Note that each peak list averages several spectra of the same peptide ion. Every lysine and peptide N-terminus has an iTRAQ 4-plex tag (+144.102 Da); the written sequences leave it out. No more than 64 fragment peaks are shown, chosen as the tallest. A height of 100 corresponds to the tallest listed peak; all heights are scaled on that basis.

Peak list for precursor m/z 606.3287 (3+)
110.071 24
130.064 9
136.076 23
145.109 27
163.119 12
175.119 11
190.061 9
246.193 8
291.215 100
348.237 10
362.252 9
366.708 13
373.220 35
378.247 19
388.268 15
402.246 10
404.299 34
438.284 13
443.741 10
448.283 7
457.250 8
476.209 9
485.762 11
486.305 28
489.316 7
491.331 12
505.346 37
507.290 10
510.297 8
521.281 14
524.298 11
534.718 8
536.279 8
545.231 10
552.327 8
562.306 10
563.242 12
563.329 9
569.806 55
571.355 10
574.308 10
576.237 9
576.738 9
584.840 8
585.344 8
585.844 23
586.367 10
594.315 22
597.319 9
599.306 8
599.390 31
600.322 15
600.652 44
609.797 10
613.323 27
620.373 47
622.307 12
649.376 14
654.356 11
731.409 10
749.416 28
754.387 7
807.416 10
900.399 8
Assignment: IDIIMSNHEDTLK
Est. probability: 99%
Calculated mass: 1815.9644 Da
Backbone bonds with an ion: 9 of 12
Order not shown by the fragments: I1-D2, M5-N7
Identified fragments:
110.071 24 immonium H
130.064 9 ?
136.076 23 ?
145.109 27 intact tag
163.119 12 ?
175.119 11 ?
190.061 9 ?
246.193 8 ?
291.215 100 y1
348.237 10 ?
362.252 9 ?
366.708 13 ?
373.220 35 b2
378.247 19 ?
388.268 15 ?
402.246 10 ?
404.299 34 y2
438.284 13 ?
443.741 10 y6++
448.283 7 ?
457.250 8 ?
476.209 9 ?
485.762 11 ?
486.305 28 b3
489.316 7 ?
491.331 12 ?
505.346 37 y3
507.290 10 ?
510.297 8 ?
521.281 14 ?
524.298 11 ?
534.718 8 ?
536.279 8 ?
545.231 10 ?
552.327 8 ?
562.306 10 ?
563.242 12 ?
563.329 9 ?
569.806 55 ?
571.355 10 ?
574.308 10 ?
576.237 9 ?
576.738 9 ?
584.840 8 ?
585.344 8 ?
585.844 23 ?
586.367 10 ?
594.315 22 ?
597.319 9 ?
599.306 8 b9++
599.390 31 b4
600.322 15 prec-H2O+++
600.652 44 prec-NH3+++
609.797 10 y9++
613.323 27 ?
620.373 47 y4
622.307 12 ?
649.376 14 ?
654.356 11 ?
731.409 10 y5-H2O
749.416 28 y5
754.387 7 ?
807.416 10 ?
900.399 8 ?

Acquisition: Sample species: Plasmodium falciparum. Dissociation method: HCD.